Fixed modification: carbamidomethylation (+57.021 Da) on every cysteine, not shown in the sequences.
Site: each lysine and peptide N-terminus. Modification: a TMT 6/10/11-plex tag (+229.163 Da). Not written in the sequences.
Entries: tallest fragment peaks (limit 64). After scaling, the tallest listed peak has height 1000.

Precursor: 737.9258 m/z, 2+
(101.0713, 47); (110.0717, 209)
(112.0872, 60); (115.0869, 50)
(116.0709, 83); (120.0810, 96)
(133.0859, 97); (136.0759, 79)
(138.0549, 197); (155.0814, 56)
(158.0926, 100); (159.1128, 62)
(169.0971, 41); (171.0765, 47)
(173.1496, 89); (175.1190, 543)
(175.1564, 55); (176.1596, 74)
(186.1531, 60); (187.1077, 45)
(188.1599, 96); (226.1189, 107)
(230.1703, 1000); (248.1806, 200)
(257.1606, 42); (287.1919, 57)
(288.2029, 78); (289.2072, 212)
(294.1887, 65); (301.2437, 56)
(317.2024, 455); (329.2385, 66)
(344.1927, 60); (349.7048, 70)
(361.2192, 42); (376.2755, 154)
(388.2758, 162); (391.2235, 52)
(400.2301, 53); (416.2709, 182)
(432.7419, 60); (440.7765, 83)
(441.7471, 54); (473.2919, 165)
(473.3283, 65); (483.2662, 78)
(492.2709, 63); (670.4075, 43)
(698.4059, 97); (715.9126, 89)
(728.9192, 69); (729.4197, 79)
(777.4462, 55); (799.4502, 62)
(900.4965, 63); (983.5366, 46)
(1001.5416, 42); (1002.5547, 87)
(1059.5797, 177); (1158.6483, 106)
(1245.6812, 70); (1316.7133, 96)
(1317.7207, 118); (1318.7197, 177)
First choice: SVGPQTTTLSVR
Conf.: very high
Modifications: only the fixed ones
Molecular formula: C60[13C]4H112N17[15N]O21
Calculated mass: 1473.8354 Da
Precursor mass error: +1.1 ppm
Explained intensity: 54%
Bonds covered: 9 of 11
Organism: Homo sapiens
Cleavage: one end was not made by the enzyme
Explained peaks: 101.0713 (immonium Q); 112.0872 (immonium R-NH3); 158.0926 (y1-NH3); 175.1190 (y1); 230.1703 (cleaved tag); 257.1606 (y2-NH3); 289.2072 (a1); 317.2024 (b1); 344.1927 (y3-NH3); 361.2192 (y3); 388.2758 (a2); 416.2709 (b2); 473.2919 (b3); 670.4075 (a5); 698.4059 (b5); 728.9192 (parent-H2O^2+); 729.4197 (parent-H2O^2+ M+1); 777.4462 (y7); 799.4502 (b6); 900.4965 (b7); 983.5366 (b8-H2O); 1001.5416 (b8); 1002.5547 (y9); 1059.5797 (y10); 1158.6483 (y11)

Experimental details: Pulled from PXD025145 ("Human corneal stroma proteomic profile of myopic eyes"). Sample species: Homo sapiens. Sample details: run type: fraction series; material: corneal stroma tissue (surgical lenticule); clinical group: myopia; tmt channels: low myopia (3 pools) and high myopia (3 pools); fraction: fraction 11. The enzyme used for digestion was trypsin. Fragmentation: HCD; instrument: Q Exactive.